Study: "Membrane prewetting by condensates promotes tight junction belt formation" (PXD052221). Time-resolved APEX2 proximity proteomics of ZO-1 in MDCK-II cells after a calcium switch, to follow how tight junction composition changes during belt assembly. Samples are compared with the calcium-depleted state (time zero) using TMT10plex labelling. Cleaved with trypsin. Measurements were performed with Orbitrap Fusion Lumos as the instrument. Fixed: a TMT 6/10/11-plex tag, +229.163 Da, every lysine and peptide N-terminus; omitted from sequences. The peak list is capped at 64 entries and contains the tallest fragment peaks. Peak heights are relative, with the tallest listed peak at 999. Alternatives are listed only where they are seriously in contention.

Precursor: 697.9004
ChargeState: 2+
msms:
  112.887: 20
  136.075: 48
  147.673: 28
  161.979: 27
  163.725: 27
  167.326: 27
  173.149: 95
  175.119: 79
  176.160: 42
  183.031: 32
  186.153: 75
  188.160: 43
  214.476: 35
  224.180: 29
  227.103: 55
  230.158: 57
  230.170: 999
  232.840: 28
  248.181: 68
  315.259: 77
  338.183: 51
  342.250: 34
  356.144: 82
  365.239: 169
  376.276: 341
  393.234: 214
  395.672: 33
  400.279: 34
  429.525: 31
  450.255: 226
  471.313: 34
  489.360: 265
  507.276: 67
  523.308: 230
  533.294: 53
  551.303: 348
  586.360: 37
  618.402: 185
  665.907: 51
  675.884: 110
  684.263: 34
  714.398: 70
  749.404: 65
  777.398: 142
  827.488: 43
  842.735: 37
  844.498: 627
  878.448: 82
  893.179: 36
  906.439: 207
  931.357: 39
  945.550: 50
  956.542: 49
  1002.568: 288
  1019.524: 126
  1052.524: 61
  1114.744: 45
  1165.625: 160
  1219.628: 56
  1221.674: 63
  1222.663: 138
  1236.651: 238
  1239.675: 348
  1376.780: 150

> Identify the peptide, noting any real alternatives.
YGTPEELK, near certain, 99%

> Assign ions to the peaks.
136.075 [immonium Y], 227.103 [int PE], 230.170 [intact tag], 356.144 [int PEE], 365.239 [a1], 376.276 [y1], 393.234 [b1], 450.255 [b2], 489.360 [y2], 523.308 [a3], 533.294 [b3-H2O], 551.303 [b3], 618.402 [y3], 749.404 [a5], 777.398 [b5], 844.498 [y5], 878.448 [a6], 906.439 [b6], 945.550 [y6], 1002.568 [y7], 1019.524 [b7]